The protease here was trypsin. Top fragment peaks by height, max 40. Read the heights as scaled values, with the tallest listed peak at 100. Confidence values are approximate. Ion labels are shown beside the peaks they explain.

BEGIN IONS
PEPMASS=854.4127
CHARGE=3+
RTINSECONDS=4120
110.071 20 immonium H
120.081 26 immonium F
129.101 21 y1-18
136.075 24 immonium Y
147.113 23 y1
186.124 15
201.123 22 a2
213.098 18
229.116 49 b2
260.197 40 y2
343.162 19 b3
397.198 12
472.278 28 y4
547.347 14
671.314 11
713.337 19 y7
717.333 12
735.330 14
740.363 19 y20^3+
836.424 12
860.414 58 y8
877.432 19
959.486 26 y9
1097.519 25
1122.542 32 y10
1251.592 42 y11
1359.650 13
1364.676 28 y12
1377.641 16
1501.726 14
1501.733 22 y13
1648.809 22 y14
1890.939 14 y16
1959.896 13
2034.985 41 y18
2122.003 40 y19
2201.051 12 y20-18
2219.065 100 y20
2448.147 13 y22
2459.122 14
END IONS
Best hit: LDNPSGSLEFHLEYVFN[Ammonia-loss]GSPDIK - likely, 70%
Neutral mass: 2560.216 Da